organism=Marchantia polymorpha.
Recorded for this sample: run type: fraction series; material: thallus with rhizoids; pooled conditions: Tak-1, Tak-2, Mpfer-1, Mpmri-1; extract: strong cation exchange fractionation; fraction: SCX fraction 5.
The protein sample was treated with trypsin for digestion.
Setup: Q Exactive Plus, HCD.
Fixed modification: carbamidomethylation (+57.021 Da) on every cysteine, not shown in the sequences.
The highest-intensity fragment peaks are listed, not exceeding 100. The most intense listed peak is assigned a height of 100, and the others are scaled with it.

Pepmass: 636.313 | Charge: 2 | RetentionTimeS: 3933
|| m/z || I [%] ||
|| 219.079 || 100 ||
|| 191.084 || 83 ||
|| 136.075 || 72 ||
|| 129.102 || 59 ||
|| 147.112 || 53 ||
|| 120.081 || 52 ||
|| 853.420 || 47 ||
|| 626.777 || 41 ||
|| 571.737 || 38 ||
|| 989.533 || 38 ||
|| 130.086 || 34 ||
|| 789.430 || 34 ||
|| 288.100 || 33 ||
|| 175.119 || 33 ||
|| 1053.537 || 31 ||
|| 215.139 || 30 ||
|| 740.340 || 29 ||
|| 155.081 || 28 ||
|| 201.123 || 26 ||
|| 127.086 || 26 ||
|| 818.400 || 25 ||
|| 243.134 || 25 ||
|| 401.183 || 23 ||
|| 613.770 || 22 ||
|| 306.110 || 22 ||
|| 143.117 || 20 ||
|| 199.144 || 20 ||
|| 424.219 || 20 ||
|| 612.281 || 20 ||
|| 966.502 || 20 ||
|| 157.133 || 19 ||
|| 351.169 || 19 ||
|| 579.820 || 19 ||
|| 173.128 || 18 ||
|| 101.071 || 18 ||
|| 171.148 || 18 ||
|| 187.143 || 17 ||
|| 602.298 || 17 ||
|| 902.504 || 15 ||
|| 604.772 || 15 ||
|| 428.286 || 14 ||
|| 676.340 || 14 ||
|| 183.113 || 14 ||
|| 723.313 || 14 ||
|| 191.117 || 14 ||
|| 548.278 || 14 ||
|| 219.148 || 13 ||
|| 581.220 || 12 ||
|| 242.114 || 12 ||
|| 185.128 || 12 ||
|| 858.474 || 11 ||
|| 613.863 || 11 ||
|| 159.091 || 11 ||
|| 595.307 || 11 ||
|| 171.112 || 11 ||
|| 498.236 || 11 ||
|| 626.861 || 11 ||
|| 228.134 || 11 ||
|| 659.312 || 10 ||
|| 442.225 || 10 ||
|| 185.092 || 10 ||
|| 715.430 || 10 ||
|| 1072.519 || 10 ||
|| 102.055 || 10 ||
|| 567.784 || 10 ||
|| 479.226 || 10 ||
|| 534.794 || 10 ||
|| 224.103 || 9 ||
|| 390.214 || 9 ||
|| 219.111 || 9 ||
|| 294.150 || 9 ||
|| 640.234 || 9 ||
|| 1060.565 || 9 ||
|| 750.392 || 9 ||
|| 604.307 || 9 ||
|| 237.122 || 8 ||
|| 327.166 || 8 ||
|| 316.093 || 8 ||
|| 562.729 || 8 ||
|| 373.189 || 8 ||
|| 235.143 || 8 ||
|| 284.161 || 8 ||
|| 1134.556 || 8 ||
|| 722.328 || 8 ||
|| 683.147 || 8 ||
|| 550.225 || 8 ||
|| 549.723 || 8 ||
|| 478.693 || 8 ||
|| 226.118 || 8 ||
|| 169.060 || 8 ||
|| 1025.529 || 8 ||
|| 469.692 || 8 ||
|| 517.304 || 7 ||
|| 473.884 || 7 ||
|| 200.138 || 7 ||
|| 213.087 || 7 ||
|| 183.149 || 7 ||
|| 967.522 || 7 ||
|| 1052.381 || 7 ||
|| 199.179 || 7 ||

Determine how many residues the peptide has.
The peptide is 11 residues long.

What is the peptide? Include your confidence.
M(ox)ASILQNFGM(ox)K, probability 99%

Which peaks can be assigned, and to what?
101.071 = imm. Q | 120.081 = imm. F | 129.102 = y1-H2O | 130.086 = y1-NH3 | 147.112 = y1 | 155.081 = b2-CH4SO | 191.084 = a2 | 219.079 = b2 | 242.114 = b3-CH4SO | 288.100 = b3-H2O | 294.150 = y2 | 306.110 = b3 | 351.169 = y3 | 401.183 = b4-H2O | 498.236 = y4 | 548.278 = y5-CH4SO | 604.307 = p-CH4SO 2+ | 612.281 = y5 | 676.340 = y6-CH4SO | 723.313 = y6-NH3 | 740.340 = y6 | 853.420 = y7 | 902.504 = y8-CH4SO | 966.502 = y8 | 989.533 = y9-CH4SO | 1053.537 = y9

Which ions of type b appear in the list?
b2 and b3.

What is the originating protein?
anthranilate phosphoribosyltransferase (Mp_5g05030, A0AAF6BF29), residues 268 to 278; it is shared, with other genes numbering 1.

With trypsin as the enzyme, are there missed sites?
No missed cleavages.

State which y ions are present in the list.
y1, y2, y3, y4, y5, y6, y7, y8 and y9.